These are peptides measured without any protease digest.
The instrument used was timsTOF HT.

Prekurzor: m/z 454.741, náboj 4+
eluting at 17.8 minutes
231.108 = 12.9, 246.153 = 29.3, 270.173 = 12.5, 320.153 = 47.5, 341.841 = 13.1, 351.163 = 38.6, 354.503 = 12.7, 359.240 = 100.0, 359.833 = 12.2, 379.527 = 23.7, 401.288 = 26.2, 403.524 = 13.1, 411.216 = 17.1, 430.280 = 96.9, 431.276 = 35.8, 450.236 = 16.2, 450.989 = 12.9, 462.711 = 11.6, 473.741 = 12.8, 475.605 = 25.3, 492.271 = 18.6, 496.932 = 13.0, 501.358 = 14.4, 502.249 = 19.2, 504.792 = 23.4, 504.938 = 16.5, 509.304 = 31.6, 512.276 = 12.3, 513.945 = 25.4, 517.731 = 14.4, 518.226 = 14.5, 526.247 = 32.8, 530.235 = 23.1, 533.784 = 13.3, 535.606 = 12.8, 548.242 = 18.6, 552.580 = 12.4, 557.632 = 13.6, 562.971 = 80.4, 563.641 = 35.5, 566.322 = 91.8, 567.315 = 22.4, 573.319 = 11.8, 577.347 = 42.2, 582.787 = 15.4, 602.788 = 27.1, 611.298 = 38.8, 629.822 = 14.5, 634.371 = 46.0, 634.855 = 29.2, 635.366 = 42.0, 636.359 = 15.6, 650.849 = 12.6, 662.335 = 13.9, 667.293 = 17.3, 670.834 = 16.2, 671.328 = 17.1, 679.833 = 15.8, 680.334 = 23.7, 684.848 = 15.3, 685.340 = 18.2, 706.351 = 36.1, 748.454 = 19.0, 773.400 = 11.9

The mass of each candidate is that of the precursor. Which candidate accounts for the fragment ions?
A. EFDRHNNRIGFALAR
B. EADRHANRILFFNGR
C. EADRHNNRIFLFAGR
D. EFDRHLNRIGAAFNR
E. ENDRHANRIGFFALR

A fits best. Matches (b and y ions) = 12 for A, 1 for B, 1 for C, 6 for D and 2 for E.

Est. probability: 0.99
Peak identities: [(246.153, "y2"), (359.240, "y3"), (430.280, "y4"), (450.236, "prec-H2O^4+"), (475.605, "y12^3+"), (509.304, "y9^2+"), (513.945, "y13^3+"), (526.247, "b8-H2O^2+"), (530.235, "b4-H2O"), (548.242, "b4"), (562.971, "y14^3+"), (566.322, "y10^2+"), (577.347, "y5"), (582.787, "b9-H2O^2+"), (611.298, "b10-H2O^2+"), (634.371, "y6"), (634.855, "y11^2+"), (667.293, "b5-H2O")]